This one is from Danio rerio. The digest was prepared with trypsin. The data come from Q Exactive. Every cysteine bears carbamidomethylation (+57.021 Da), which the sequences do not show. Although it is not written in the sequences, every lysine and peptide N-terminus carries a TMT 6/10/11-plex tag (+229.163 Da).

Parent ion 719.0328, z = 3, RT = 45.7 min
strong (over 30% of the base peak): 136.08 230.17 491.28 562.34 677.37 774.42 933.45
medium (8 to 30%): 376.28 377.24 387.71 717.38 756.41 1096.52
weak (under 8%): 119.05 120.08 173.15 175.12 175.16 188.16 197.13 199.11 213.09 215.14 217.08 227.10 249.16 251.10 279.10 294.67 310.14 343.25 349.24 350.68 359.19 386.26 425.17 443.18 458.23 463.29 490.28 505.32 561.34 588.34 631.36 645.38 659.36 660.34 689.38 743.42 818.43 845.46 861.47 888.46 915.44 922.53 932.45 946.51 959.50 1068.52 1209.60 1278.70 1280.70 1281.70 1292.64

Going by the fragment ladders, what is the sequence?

For precursor m/z 719.0328 and charge 3+: neutral mass 2154.077 Da.

From the C-terminus, the y series, with water plus one proton (19.018) as its origin:
y1 376.28: +357.26 = K(+229.16)
y2 505.32: +129.04 = E
y3 562.34: +57.02 = G
y4 677.37: +115.03 = a mass that would fit D
y5 774.42: +97.05 = P
y6 845.46: +71.04 = A
y7 946.51: +101.05 = T
Gap between the last y ion and the whole peptide (MH+): 1208.57 = a stretch of undetermined residues

b fragments, read from the N-terminus, starting with one proton (1.007):
b1 377.24: +376.23 = F with the terminal +229.16
b2 491.28: +114.04 = N
b3 588.34: +97.06 = P
b4 717.38: +129.04 = E
b5 818.43: +101.05 = T
b6 933.45: +115.02 = D
b7 1096.52: +163.07 = Y
b8 1209.60: +113.08 = L/I

Result: FNPETDYLTAP<115.03>GEK, incomplete where a mass is shown. Leu and Ile weigh the same, so both are written L.

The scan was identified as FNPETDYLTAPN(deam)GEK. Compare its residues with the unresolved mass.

115.03 = N(deam) (calculated 115.027)
Whole peptide: calculated 2154.089 Da, measured 2154.077.

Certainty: near certain
Identified fragments: 376.28 [y(1)], 505.32 [y(2)], 562.34 [y(3)], 677.37 [y(4)], 774.42 [y(5)], 387.71 [y(5)++], 845.46 [y(6)], 946.51 [y(7)], 377.24 [b(1)], 491.28 [b(2)], 588.34 [b(3)], 717.38 [b(4)], 818.43 [b(5)], 933.45 [b(6)], 1096.52 [b(7)], 1209.60 [b(8)], 659.36 [y(4)-H2O], 660.34 [y(4)-NH3], 756.41 [y(5)-H2O], 915.44 [b(6)-H2O], 1292.64 [b(9)-H2O], 349.24 [a(1)], 463.29 [a(2)], 689.38 [a(4)], 1068.52 [a(7)], 197.13 [int LT-H2O], 199.11 [int PE-CO], 213.09 [int PN(deam)], 215.14 [int LT], 217.08 [int TD], 227.10 [int PE], 251.10 [int DY-CO], 279.10 [int DY], 443.18 [int PETD], 120.08 [immonium F], 136.08 [immonium Y], 230.17 [whole tag]